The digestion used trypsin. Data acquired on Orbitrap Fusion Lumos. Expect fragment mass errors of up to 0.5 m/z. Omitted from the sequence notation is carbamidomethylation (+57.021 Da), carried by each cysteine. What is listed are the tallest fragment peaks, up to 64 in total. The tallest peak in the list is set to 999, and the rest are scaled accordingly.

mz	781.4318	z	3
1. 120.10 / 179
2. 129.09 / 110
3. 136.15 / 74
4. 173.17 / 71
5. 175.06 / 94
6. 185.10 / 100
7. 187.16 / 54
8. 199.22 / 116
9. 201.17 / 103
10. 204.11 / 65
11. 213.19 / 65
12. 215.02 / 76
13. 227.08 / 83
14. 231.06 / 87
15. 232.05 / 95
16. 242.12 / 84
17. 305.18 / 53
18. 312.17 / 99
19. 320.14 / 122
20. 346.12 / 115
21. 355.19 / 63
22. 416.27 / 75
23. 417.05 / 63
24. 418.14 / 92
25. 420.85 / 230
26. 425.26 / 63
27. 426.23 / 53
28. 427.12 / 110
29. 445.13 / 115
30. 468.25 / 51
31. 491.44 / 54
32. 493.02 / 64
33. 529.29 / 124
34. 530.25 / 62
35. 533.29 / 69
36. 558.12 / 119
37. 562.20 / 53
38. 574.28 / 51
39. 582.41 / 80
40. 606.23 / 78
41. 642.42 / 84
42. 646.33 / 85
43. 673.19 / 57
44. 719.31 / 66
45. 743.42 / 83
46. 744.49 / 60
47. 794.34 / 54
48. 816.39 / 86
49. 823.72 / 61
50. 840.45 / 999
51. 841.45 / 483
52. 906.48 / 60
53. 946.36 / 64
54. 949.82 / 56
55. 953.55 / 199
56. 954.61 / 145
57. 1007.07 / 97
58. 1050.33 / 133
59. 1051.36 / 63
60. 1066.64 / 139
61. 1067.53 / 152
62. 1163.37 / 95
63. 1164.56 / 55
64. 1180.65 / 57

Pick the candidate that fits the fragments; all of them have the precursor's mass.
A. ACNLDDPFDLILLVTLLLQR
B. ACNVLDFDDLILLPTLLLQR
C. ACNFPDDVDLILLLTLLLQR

B, i.e. ACNVLDFDDLILLPTLLLQR. A count of matched b and y ions gives 8 for A, 17 for B and 8 for C.

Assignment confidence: 99%
Peak identities: 840.45 is y7; 841.45 is y7 iso1; 420.85 is y7^2; 953.55 is y8; 120.10 is immonium F; 954.61 is y8 iso1; 1066.64 is y9; 1050.33 is b9; 529.29 is y4; 558.12 is b5; 445.13 is b4; 346.12 is b3; 427.12 is b4-H2O; 1163.37 is b10; 232.05 is b2; 175.06 is y1; 642.42 is y5; 743.42 is y6; 582.41 is b10^2; 416.27 is y3; 204.11 is a2; 1051.36 is b9 iso1; 673.19 is b6; 1164.56 is b10 iso1